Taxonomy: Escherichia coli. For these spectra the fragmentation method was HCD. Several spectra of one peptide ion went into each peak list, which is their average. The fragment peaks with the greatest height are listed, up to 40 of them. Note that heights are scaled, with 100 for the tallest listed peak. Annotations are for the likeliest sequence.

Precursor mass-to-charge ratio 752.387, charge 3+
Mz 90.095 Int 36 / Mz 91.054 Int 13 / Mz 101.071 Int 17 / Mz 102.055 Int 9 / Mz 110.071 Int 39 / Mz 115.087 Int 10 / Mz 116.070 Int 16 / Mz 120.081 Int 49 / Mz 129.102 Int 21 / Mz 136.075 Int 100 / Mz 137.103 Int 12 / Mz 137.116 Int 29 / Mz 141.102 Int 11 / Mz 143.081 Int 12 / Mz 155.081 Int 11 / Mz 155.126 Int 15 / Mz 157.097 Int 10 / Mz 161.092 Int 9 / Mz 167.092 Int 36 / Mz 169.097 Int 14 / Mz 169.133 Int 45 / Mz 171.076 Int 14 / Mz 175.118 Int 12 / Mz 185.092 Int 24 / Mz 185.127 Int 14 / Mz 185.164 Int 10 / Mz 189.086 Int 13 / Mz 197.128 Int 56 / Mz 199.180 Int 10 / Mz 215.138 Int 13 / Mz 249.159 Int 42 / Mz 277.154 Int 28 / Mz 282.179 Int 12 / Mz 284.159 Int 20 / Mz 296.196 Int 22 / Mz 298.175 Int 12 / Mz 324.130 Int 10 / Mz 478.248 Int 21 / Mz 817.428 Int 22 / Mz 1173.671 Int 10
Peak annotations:
* 277.15 = b2
* 129.10 = y1-H2O
* 249.16 = a2
* 101.07 = Imm-Q
* 102.06 = Imm-E
* 110.07 = Imm-H
* 120.08 = Imm-F
* 136.08 = Imm-Y
Candidate: YLLLQQFSNPANPE[+57.0215]IH[+57.0215]EK - long shot, 25%; else YLLLQQFSNPANPEIH[+57.0215]E[+57.0215]K - long shot, 25%; else YLLLQQFSNPANPE[+57.0215]IHE[+57.0215]K - long shot, 5%
The site of the modification is ambiguous.